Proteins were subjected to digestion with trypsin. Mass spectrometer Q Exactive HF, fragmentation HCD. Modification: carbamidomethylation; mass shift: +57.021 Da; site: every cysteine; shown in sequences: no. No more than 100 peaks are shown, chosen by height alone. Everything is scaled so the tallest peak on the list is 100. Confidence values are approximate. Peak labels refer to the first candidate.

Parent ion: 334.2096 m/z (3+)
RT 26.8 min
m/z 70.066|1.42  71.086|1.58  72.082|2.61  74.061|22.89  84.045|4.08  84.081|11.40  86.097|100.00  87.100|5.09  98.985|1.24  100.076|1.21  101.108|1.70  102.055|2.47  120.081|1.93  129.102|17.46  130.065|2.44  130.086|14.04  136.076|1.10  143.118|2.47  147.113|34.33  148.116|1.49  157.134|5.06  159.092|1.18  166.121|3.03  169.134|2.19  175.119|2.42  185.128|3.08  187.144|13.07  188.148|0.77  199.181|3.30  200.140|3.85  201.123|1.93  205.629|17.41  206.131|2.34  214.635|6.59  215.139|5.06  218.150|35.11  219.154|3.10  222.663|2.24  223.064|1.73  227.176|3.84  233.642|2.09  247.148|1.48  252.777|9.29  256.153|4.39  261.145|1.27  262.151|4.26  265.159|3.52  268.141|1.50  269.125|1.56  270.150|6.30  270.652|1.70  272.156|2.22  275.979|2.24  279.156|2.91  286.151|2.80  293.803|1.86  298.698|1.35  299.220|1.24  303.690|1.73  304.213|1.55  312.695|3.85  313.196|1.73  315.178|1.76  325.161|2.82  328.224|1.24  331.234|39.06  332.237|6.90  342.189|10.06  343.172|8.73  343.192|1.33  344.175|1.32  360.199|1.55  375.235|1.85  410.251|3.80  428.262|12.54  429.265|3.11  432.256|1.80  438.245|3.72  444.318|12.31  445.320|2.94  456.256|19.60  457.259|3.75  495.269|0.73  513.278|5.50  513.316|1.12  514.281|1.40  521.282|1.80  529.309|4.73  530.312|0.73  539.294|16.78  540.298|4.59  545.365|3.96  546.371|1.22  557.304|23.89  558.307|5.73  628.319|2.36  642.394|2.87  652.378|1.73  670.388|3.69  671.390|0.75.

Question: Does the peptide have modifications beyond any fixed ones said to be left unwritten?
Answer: No modifications to list.

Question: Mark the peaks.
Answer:
  147.11 y1 +K
  74.06 y1++
  218.15 y2 +A
  331.23 y3 +L
  166.12 y3++
  444.32 y4 +I
  222.66 y4++
  545.37 y5 +T
  286.15 b2 +ER
  343.17 b3 +G
  456.26 b4 +I
  557.30 b5 +T
  279.16 b5++
  670.39 b6 +I
  129.10 y1-H2O
  130.09 y1-NH3
  200.14 y2-H2O
  201.12 y2-NH3
  268.14 b2-H2O
  269.13 b2-NH3
  325.16 b3-H2O
  438.25 b4-H2O
  539.29 b5-H2O
  270.15 b5-H2O++
  652.38 b6-H2O
  102.06 a1
  315.18 a3
  428.26 a4
  529.31 a5
  642.39 a6
  157.13 LA-CO internal
  185.13 LA internal
  187.14 IT-CO internal
  199.18 IL-CO internal
  215.14 IT internal
  227.18 IL internal
  328.22 ITI internal
  84.05 imm E-H2O
  84.08 imm K-NH3
  86.10 imm L/I
  101.11 imm K
  87.10 imm L/I iso1
  148.12 y1 iso1
  188.15 IT-CO internal iso1
  219.15 y2 iso1
  270.65 b5-H2O++ iso1
  332.24 y3 iso1
  344.18 b3 iso1
  429.27 a4 iso1
  445.32 y4 iso1
  457.26 b4 iso1
  530.31 a5 iso1
  540.30 b5-H2O iso1
  546.37 y5 iso1
  558.31 b5 iso1
  671.39 b6 iso1

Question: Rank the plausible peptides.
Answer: ERGITILAK
Probability correct: 99%

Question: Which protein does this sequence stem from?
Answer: Large ribosomal subunit assembly factor BipA (typA, Q0K9D1), residues 51 to 59.

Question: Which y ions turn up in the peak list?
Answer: y1, y2, y3, y4 and y5.

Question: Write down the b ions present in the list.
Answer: b2, b3, b4, b5 and b6.

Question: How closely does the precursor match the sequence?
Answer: The computed m/z is 334.2098; the error is therefore -0.7 ppm.